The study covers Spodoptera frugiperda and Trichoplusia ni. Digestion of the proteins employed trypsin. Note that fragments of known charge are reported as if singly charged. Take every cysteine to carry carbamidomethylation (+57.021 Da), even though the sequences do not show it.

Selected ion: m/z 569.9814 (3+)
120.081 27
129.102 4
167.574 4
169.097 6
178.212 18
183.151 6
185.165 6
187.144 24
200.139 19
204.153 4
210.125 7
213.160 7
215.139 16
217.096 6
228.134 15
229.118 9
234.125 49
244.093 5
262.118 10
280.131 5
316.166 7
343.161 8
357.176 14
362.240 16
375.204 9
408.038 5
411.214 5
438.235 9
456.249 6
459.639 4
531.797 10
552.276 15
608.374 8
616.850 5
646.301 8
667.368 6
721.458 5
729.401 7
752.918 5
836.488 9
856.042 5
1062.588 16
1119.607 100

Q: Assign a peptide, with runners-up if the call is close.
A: NFLTIGPEDIFVSKK [99%]

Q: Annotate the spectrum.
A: y3+ at 362.240 | y5+ at 608.374 | y6+ at 721.458 | y7+ at 836.488 | y9+ at 1062.588 | y9++ at 531.797 | y10+ at 1119.607 | y11++ at 616.850 | y12++ at 667.368 | b2+ at 262.118 | b3+ at 375.204 | y1-H2O+ at 129.102 | a2+ at 234.125 | int LT-CO at 187.144 | int LT at 215.139 | int DI at 229.118 | imm. F at 120.081

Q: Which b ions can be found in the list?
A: b2 and b3.

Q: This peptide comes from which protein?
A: (E3-independent) E2 ubiquitin-conjugating enzyme (LOC113508721, A0A7E5X590, Trichoplusia ni), residues 294 to 308.

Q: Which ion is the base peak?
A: Ion: y10+. m/z: 1119.607. Corresponds to the last 10 residues (GPEDIFVSKK), charge 1+.

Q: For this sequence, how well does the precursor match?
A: m/z (calc) = 569.9821; error = -1.1 ppm.